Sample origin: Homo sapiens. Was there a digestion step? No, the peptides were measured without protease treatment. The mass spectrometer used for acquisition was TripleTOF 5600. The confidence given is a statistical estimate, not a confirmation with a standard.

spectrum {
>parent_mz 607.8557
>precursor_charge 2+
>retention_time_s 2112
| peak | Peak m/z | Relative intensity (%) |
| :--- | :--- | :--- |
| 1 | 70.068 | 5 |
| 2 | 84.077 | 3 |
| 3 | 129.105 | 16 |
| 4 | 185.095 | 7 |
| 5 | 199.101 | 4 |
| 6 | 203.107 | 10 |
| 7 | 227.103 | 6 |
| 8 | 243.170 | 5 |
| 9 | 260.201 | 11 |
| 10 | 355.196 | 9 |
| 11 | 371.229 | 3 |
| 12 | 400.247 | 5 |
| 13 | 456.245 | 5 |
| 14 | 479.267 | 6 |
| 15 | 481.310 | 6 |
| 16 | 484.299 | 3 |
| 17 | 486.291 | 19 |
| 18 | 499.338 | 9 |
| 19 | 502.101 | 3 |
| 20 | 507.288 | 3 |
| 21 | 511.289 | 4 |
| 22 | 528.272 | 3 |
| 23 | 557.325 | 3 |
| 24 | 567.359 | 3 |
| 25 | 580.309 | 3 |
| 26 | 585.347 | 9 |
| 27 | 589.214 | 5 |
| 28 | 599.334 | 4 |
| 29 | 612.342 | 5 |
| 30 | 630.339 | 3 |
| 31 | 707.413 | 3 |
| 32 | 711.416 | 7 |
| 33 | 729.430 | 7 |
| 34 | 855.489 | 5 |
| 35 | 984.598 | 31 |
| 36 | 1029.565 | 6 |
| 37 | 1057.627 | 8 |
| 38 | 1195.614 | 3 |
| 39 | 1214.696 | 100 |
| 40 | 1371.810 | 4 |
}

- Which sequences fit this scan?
  1. TEKGITVPEKL (99%)

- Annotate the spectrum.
  - 243.170: y2-NH3+
- 260.201: y2+
- 355.196: internal PEK
- 371.229: y3-H2O+
- 400.247: y7++
- 484.299: y9-NH3++
- 486.291: y4+
- 511.289: b5-H2O+
- 557.325: y10++
- 585.347: y5+
- 599.334: precursor-NH3++
- 612.342: b6-H2O+
- 630.339: b6+
- 984.598: y9+
- 1214.696: precursor+

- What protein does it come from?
  Serine--tRNA ligase, cytoplasmic (SARS1, P49591), residues 446 to 456.

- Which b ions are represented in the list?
  b6.

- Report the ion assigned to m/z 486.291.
  m/z: 486.291 | Ion: y4+ | Description: the last 4 residues (PEKL), charge 1+